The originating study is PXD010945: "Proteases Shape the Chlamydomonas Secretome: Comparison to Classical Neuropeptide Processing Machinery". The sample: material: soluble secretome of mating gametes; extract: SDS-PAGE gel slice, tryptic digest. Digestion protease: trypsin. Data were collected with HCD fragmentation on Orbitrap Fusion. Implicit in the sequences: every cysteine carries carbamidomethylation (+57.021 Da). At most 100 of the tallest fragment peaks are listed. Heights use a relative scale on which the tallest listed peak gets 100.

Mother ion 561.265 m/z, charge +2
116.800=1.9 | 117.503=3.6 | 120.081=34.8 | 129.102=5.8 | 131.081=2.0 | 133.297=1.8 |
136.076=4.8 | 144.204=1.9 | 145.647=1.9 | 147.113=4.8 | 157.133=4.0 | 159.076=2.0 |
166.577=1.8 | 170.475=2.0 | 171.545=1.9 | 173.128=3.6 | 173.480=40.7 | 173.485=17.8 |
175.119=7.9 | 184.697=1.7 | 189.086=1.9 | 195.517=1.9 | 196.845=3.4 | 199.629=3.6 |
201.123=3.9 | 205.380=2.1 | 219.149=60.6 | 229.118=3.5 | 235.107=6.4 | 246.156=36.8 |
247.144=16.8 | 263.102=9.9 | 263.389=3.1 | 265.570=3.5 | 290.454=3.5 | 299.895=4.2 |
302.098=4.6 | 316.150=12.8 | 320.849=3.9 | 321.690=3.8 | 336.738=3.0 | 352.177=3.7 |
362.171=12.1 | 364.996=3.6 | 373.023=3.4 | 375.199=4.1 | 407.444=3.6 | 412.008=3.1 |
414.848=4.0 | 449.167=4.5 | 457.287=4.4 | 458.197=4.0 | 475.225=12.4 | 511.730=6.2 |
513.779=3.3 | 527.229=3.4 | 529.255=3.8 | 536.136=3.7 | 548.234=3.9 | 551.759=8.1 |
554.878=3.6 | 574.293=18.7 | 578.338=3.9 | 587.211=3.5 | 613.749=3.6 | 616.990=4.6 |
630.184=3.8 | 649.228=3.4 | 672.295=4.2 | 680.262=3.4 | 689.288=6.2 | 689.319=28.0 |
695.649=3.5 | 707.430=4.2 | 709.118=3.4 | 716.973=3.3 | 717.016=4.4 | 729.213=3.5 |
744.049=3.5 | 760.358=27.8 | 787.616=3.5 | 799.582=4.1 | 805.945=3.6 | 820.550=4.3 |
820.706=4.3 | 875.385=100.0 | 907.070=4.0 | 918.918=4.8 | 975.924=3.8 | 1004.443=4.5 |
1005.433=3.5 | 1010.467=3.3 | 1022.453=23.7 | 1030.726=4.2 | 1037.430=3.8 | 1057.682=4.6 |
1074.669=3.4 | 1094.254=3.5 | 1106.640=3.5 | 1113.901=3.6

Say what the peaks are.
- y1+ +R, 175.119
- y2+ +A, 246.156
- y4+ +ND, 475.225
- y5+ +V, 574.293
- y6+ +D, 689.319
- y7+ +A, 760.358
- y8+ +D, 875.385
- y9+ +F, 1022.453
- y9++, 511.730
- b2+ +VF, 247.144
- b3+ +D, 362.171
- b5+ +AD, 548.234
- y4-NH3+, 458.197
- y6-NH3+, 672.295
- y9-H2O+, 1004.443
- y9-NH3+, 1005.433
- a2+, 219.149
- int. FD-CO, 235.107
- int. FD, 263.102
- int. DAD, 302.098
- int. FDAD, 449.167
- Imm-F, 120.081

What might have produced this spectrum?
VFDADVNDAR
Match probability: 99%

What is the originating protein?
histidinol-phosphate transaminase (CHLRE_16g672385v5, A8J3D3), residues 134 to 143.

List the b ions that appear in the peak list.
b2, b3 and b5.

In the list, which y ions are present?
y1, y2, y4, y5, y6, y7, y8 and y9.

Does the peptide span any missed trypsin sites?
None present.